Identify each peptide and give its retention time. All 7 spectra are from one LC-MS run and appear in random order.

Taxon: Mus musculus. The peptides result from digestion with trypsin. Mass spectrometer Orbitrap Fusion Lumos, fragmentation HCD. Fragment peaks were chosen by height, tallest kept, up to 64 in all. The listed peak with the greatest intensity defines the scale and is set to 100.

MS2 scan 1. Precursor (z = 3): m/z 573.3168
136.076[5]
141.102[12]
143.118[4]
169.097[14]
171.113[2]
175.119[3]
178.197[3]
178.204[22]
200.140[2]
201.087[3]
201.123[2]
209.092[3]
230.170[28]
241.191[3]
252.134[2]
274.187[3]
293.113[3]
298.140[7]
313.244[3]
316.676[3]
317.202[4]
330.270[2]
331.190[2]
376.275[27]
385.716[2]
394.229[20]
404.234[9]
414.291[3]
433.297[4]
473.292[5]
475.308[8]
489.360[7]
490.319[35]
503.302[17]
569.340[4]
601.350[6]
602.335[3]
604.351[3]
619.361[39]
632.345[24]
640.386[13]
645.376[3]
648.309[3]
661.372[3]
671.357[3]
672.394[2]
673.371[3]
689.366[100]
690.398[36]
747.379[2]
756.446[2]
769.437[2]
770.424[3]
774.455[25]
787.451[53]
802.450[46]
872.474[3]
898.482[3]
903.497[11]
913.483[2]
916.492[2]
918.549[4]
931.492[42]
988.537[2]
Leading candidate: [TMT6plex]-SSVEGLEPAENK[TMT6plex]
Estimated confidence: confident
Not ruled out: none
Ions assigned:
136.076[5] unknown
141.102[12] int PA-CO
143.118[4] int GL-CO
169.097[14] int PA
171.113[2] int GL
175.119[3] unknown
178.197[3] unknown
178.204[22] unknown
200.140[2] unknown
201.087[3] int AE
201.123[2] unknown
209.092[3] unknown
230.170[28] whole tag
241.191[3] unknown
252.134[2] unknown
274.187[3] unknown
293.113[3] unknown
298.140[7] int EPA
313.244[3] unknown
316.676[3] unknown
317.202[4] b1
330.270[2] unknown
331.190[2] unknown
376.275[27] y1
385.716[2] y5-NH3²⁺
394.229[20] y5²⁺
404.234[9] b2
414.291[3] unknown
433.297[4] unknown
473.292[5] y2-NH3
475.308[8] a3
489.360[7] unknown
490.319[35] y2
503.302[17] b3
569.340[4] unknown
601.350[6] y3-H2O
602.335[3] y3-NH3
604.351[3] a4
619.361[39] y3
632.345[24] b4
640.386[13] unknown
645.376[3] unknown
648.309[3] unknown
661.372[3] a5
671.357[3] b5-H2O
672.394[2] y4-H2O
673.371[3] y4-NH3
689.366[100] b5
690.398[36] y4
747.379[2] unknown
756.446[2] unknown
769.437[2] y5-H2O
770.424[3] y5-NH3
774.455[25] a6
787.451[53] y5
802.450[46] b6
872.474[3] unknown
898.482[3] y6-H2O
903.497[11] a7
913.483[2] b7-H2O
916.492[2] y6
918.549[4] unknown
931.492[42] b7
988.537[2] unknown
Recorded at 45.9 min

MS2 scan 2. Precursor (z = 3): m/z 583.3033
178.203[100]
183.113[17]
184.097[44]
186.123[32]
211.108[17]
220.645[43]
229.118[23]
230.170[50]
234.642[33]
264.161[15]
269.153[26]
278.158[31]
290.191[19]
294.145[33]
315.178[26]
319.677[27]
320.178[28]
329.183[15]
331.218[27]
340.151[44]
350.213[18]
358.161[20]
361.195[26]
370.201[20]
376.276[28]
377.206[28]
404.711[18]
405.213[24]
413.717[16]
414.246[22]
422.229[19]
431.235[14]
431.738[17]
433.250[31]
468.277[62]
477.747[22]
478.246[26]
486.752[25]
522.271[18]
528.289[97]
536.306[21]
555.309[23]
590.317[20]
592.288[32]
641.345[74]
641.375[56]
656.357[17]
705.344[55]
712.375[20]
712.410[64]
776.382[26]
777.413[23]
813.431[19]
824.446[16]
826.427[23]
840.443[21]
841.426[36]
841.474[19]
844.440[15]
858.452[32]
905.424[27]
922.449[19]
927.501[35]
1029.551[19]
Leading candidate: [TMT6plex]-THSTTSQAINVGM[Oxidation]R
Estimated confidence: confident
Not ruled out: none
Ions assigned:
178.203[100] unknown
183.113[17] unknown
184.097[44] unknown
186.123[32] unknown
211.108[17] unknown
220.645[43] unknown
229.118[23] unknown
230.170[50] whole tag
234.642[33] b2²⁺
264.161[15] unknown
269.153[26] b3-H2O²⁺
278.158[31] b3²⁺
290.191[19] unknown
294.145[33] unknown
315.178[26] y3-CH4SO
319.677[27] b4-H2O²⁺
320.178[28] unknown
329.183[15] unknown
331.218[27] b1
340.151[44] unknown
350.213[18] unknown
358.161[20] unknown
361.195[26] unknown
370.201[20] b5-H2O²⁺
376.276[28] unknown
377.206[28] unknown
404.711[18] unknown
405.213[24] unknown
413.717[16] b6-H2O²⁺
414.246[22] y4-CH4SO
422.229[19] unknown
431.235[14] unknown
431.738[17] unknown
433.250[31] unknown
468.277[62] b2
477.747[22] b7-H2O²⁺
478.246[26] y4
486.752[25] b7²⁺
522.271[18] b8²⁺
528.289[97] y5-CH4SO
536.306[21] unknown
555.309[23] b3
590.317[20] unknown
592.288[32] y5
641.345[74] unknown
641.375[56] y6-CH4SO
656.357[17] b4
705.344[55] unknown
712.375[20] unknown
712.410[64] y7-CH4SO
776.382[26] unknown
777.413[23] unknown
813.431[19] unknown
824.446[16] unknown
826.427[23] b6-H2O
840.443[21] unknown
841.426[36] unknown
841.474[19] unknown
844.440[15] b6
858.452[32] unknown
905.424[27] unknown
922.449[19] unknown
927.501[35] y9-CH4SO
1029.551[19] unknown
Recorded at 23.5 min

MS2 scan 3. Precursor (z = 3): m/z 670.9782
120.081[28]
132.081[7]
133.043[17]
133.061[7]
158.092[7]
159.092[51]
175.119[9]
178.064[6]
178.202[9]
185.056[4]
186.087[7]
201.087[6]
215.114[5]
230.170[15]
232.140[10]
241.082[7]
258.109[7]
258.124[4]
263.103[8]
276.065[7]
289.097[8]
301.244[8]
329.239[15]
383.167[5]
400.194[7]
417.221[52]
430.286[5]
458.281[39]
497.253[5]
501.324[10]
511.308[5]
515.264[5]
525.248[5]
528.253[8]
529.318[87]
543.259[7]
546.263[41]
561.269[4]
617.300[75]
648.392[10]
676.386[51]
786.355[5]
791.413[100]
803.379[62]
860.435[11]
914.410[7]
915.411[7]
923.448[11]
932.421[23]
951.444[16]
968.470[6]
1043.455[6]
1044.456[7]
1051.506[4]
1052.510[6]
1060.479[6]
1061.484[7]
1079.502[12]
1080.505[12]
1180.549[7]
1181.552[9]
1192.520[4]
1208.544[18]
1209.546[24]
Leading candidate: [TMT6plex]-VEAFDC[Carbamidomethyl]QEWAEGQGR
Estimated confidence: confident
Not ruled out: none
Ions assigned:
120.081[28] immonium F
132.081[7] unknown
133.043[17] immonium C(cam)
133.061[7] unknown
158.092[7] y1-NH3
159.092[51] immonium W
175.119[9] y1
178.064[6] unknown
178.202[9] unknown
185.056[4] unknown
186.087[7] int GQ
201.087[6] int EA
215.114[5] y2-NH3
230.170[15] whole tag
232.140[10] y2
241.082[7] unknown
258.109[7] int QE
258.124[4] int WA
263.103[8] int FD
276.065[7] int DC[Carbamidomethyl]
289.097[8] int C[Carbamidomethyl]Q
301.244[8] a1
329.239[15] b1
383.167[5] unknown
400.194[7] y4-NH3
417.221[52] y4
430.286[5] a2
458.281[39] b2
497.253[5] unknown
501.324[10] a3
511.308[5] b3-H2O
515.264[5] unknown
525.248[5] unknown
528.253[8] y5-H2O
529.318[87] b3
543.259[7] unknown
546.263[41] y5
561.269[4] unknown
617.300[75] y6
648.392[10] a4
676.386[51] b4
786.355[5] y7-NH3
791.413[100] b5
803.379[62] y7
860.435[11] unknown
914.410[7] y8-H2O
915.411[7] y8-H2O isotope
923.448[11] a6
932.421[23] y8
951.444[16] b6
968.470[6] unknown
1043.455[6] y9-NH3
1044.456[7] y9-NH3 isotope
1051.506[4] a7
1052.510[6] unknown
1060.479[6] y9
1061.484[7] b7-H2O
1079.502[12] b7
1080.505[12] b7 isotope
1180.549[7] a8
1181.552[9] a8 isotope
1192.520[4] unknown
1208.544[18] b8
1209.546[24] b8 isotope
Recorded at 58.9 min

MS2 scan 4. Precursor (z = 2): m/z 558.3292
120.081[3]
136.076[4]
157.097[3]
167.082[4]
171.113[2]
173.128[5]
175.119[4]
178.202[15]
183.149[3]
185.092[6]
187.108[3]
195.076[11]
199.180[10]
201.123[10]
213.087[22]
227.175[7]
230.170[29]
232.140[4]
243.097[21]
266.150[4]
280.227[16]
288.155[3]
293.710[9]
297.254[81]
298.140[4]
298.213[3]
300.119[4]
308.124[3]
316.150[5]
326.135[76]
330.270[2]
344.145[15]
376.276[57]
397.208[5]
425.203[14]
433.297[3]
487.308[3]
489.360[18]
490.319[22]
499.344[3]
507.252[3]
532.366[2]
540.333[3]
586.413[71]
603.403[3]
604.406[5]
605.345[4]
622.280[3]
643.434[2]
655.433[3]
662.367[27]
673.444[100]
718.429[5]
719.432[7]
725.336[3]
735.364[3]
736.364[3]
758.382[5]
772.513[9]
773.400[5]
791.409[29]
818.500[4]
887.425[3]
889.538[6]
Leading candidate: [Acetyl]-AETVSPLK[TMT6plex]
Estimated confidence: confident
Not ruled out: none
Ions assigned:
120.081[3] unknown
136.076[4] unknown
157.097[3] int SP-CO
167.082[4] int SP-H2O
171.113[2] unknown
173.128[5] int TV-CO
175.119[4] unknown
178.202[15] unknown
183.149[3] unknown
185.092[6] int SP
187.108[3] int VS
195.076[11] unknown
199.180[10] unknown
201.123[10] int TV
213.087[22] unknown
227.175[7] unknown
230.170[29] whole tag
232.140[4] unknown
243.097[21] b2
266.150[4] unknown
280.227[16] unknown
288.155[3] int TVS
293.710[9] unknown
297.254[81] unknown
298.140[4] unknown
298.213[3] unknown
300.119[4] unknown
308.124[3] unknown
316.150[5] a3
326.135[76] b3-H2O
330.270[2] unknown
344.145[15] b3
376.276[57] y1
397.208[5] unknown
425.203[14] b4-H2O
433.297[3] unknown
487.308[3] unknown
489.360[18] y2
490.319[22] unknown
499.344[3] unknown
507.252[3] unknown
532.366[2] unknown
540.333[3] unknown
586.413[71] y3
603.403[3] unknown
604.406[5] unknown
605.345[4] unknown
622.280[3] unknown
643.434[2] unknown
655.433[3] y4-H2O
662.367[27] unknown
673.444[100] y4
718.429[5] unknown
719.432[7] unknown
725.336[3] unknown
735.364[3] unknown
736.364[3] unknown
758.382[5] unknown
772.513[9] y5
773.400[5] unknown
791.409[29] unknown
818.500[4] unknown
887.425[3] unknown
889.538[6] unknown
Recorded at 51.9 min

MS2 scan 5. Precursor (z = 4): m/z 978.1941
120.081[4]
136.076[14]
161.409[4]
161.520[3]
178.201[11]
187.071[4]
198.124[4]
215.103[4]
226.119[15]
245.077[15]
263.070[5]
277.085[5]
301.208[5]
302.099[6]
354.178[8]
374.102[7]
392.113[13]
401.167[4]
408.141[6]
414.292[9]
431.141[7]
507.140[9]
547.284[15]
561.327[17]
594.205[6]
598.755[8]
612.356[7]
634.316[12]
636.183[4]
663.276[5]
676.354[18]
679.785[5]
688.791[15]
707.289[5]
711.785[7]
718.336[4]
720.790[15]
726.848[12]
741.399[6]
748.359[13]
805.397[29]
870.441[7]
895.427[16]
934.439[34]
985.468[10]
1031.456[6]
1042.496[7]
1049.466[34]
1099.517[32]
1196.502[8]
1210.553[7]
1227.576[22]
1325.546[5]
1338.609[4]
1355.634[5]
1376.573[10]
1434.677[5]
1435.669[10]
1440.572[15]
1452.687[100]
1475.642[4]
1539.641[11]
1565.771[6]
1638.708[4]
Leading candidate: [TMT6plex]-ALM[Oxidation]DEEDM[Oxidation]EDVVDADEYLIPQQGFFNSPSTSR
Estimated confidence: confident
Not ruled out: none
Ions assigned:
120.081[4] immonium F
136.076[14] immonium Y
161.409[4] unknown
161.520[3] unknown
178.201[11] unknown
187.071[4] int DA
198.124[4] int PQ-CO
215.103[4] int DV
226.119[15] int PQ
245.077[15] int DE
263.070[5] int M[Oxidation]D
277.085[5] int M[Oxidation]E
301.208[5] b1
302.099[6] int DAD
354.178[8] int PQQ
374.102[7] int M[Oxidation]DE-H2O
392.113[13] int M[Oxidation]DE
401.167[4] int VDAD
408.141[6] int DEY
414.292[9] b2
431.141[7] int DADE
507.140[9] int DM[Oxidation]ED
547.284[15] y5
561.327[17] b3
594.205[6] unknown
598.755[8] unknown
612.356[7] b4-CH4SO
634.316[12] y6
636.183[4] unknown
663.276[5] unknown
676.354[18] b4
679.785[5] unknown
688.791[15] unknown
707.289[5] unknown
711.785[7] unknown
718.336[4] y13-NH3²⁺
720.790[15] unknown
726.848[12] y13²⁺
741.399[6] b5-CH4SO
748.359[13] y7
805.397[29] b5
870.441[7] b6-CH4SO
895.427[16] y8
934.439[34] b6
985.468[10] b7-CH4SO
1031.456[6] b7-H2O
1042.496[7] y9
1049.466[34] b7
1099.517[32] y10
1196.502[8] b8
1210.553[7] y11-NH3
1227.576[22] y11
1325.546[5] b9
1338.609[4] y12-NH3
1355.634[5] y12
1376.573[10] b10-CH4SO
1434.677[5] y13-H2O
1435.669[10] y13-NH3
1440.572[15] b10
1452.687[100] y13
1475.642[4] b11-CH4SO
1539.641[11] b11
1565.771[6] y14
1638.708[4] b12
Recorded at 71.1 min

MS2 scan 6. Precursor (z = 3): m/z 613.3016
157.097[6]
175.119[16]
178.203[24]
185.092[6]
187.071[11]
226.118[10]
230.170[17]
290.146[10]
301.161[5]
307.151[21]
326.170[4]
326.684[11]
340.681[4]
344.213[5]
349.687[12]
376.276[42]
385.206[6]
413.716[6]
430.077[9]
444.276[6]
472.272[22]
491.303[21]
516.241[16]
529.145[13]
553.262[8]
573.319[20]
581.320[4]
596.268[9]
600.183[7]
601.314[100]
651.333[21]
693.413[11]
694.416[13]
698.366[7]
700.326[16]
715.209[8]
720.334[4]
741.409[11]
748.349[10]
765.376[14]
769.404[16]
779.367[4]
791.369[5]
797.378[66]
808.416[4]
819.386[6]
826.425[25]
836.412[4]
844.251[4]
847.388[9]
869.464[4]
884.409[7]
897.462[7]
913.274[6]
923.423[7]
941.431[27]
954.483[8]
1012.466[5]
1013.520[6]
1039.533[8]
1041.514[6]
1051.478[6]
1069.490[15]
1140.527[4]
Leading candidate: [TMT6plex]-GGQEPAGAGSPSPPEDR
Estimated confidence: confident
Not ruled out: none
Ions assigned:
157.097[6] int SP-CO
175.119[16] y1
178.203[24] unknown
185.092[6] int SP
187.071[11] unknown
226.118[10] int PAG
230.170[17] whole tag
290.146[10] y2
301.161[5] unknown
307.151[21] y5²⁺
326.170[4] unknown
326.684[11] unknown
340.681[4] unknown
344.213[5] b2
349.687[12] unknown
376.276[42] unknown
385.206[6] unknown
413.716[6] unknown
430.077[9] unknown
444.276[6] a3
472.272[22] b3
491.303[21] unknown
516.241[16] y4
529.145[13] unknown
553.262[8] unknown
573.319[20] a4
581.320[4] unknown
596.268[9] y5-NH3
600.183[7] unknown
601.314[100] b4
651.333[21] unknown
693.413[11] unknown
694.416[13] unknown
698.366[7] b5
700.326[16] y6
715.209[8] unknown
720.334[4] unknown
741.409[11] a6
748.349[10] unknown
765.376[14] unknown
769.404[16] b6
779.367[4] y7-H2O
791.369[5] unknown
797.378[66] y7
808.416[4] b7-H2O
819.386[6] unknown
826.425[25] b7
836.412[4] unknown
844.251[4] unknown
847.388[9] unknown
869.464[4] a8
884.409[7] y8
897.462[7] b8
913.274[6] unknown
923.423[7] y9-H2O
941.431[27] y9
954.483[8] b9
1012.466[5] y10
1013.520[6] a10
1039.533[8] unknown
1041.514[6] b10
1051.478[6] y11-H2O
1069.490[15] y11
1140.527[4] y12
Recorded at 24.5 min

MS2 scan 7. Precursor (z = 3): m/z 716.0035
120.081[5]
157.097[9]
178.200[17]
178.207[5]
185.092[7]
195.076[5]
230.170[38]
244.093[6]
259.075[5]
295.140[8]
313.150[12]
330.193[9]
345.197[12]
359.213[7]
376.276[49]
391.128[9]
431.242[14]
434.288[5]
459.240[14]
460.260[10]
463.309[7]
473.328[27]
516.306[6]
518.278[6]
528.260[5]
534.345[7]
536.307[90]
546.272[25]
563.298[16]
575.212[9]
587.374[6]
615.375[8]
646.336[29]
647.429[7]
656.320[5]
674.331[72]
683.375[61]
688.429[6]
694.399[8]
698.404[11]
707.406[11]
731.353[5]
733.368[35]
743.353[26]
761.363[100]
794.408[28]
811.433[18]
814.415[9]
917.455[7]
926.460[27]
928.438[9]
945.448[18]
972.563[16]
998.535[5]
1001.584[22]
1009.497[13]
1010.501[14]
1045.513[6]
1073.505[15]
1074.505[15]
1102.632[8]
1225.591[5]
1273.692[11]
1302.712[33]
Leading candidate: [TMT6plex]-DNSQSPSQM[Oxidation]DQFC[Carbamidomethyl]K[TMT6plex]
Estimated confidence: confident
Not ruled out: none
Ions assigned:
120.081[5] immonium F
157.097[9] int SP-CO
178.200[17] unknown
178.207[5] unknown
185.092[7] int SP
195.076[5] unknown
230.170[38] whole tag
244.093[6] int DQ
259.075[5] unknown
295.140[8] int QSP-H2O
313.150[12] int QSP
330.193[9] unknown
345.197[12] b1
359.213[7] unknown
376.276[49] y1
391.128[9] int QM[Oxidation]D
431.242[14] a2
434.288[5] unknown
459.240[14] b2
460.260[10] unknown
463.309[7] unknown
473.328[27] unknown
516.306[6] unknown
518.278[6] a3
528.260[5] b3-H2O
534.345[7] unknown
536.307[90] y2
546.272[25] b3
563.298[16] unknown
575.212[9] int PSQM[Oxidation]D
587.374[6] unknown
615.375[8] unknown
646.336[29] a4
647.429[7] unknown
656.320[5] b4-H2O
674.331[72] b4
683.375[61] y3
688.429[6] unknown
694.399[8] unknown
698.404[11] unknown
707.406[11] unknown
731.353[5] unknown
733.368[35] a5
743.353[26] b5-H2O
761.363[100] b5
794.408[28] y4-NH3
811.433[18] y4
814.415[9] unknown
917.455[7] a7
926.460[27] y5
928.438[9] unknown
945.448[18] b7
972.563[16] unknown
998.535[5] unknown
1001.584[22] unknown
1009.497[13] y6-CH4SO
1010.501[14] y6-CH4SO isotope
1045.513[6] a8
1073.505[15] b8
1074.505[15] b8 isotope
1102.632[8] unknown
1225.591[5] unknown
1273.692[11] unknown
1302.712[33] unknown
Recorded at 37.9 min